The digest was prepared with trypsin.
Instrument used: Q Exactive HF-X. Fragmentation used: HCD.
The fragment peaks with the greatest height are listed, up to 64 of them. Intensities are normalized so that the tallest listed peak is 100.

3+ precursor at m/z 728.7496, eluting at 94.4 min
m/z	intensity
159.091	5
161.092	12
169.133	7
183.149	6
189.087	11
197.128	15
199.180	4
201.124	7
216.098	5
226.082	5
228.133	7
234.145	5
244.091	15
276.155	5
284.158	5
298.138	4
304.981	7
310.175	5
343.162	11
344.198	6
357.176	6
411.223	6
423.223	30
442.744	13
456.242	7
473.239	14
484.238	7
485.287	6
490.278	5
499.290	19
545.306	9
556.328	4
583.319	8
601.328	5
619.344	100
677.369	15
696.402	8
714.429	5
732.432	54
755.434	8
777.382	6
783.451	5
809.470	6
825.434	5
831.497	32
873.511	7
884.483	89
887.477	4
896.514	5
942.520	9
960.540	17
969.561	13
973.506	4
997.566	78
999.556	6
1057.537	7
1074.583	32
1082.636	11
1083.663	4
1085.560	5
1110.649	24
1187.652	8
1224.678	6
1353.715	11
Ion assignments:
- y2, 276.155
- y3, 423.223
- y5, 619.344
- y5(2+), 310.175
- y6, 732.432
- y7, 831.497
- y8, 960.540
- y9, 1074.583
- b2, 189.087
- b5, 545.306
- b7, 755.434
- b8, 884.483
- b8(2+), 442.744
- b9, 997.566
- b9(2+), 499.290
- b10, 1110.649
- b12(2+), 677.369
- b14(2+), 783.451
- y5-H2O, 601.328
- y8-H2O, 942.520
- b3-H2O, 284.158
- b9-H2O(2+), 490.278
- a2, 161.092
- int PV-CO, 169.133
- int PV, 197.128
- int SL, 201.124
- int NE-CO, 216.098
- int NE-H2O, 226.082
- int LN, 228.133
- int NE, 244.091
- int NEV, 343.162
- int PVF, 344.198
- int LNE, 357.176
- int LNEV, 456.242
- int PVFE, 473.239
Call: TSLSRPIEILNEVLPVFEK (confidence 0.99)
Modified residues: none | Molecular formula: C100H166N24O30 | Theoretical neutral mass: 2183.2202 Da | Intensity explained: 79% | Neutral mass: 2183.227 Da | Order not fixed by the main ion series: T1-S2, L3-R5, P6-I7, P15-V16, E18-K19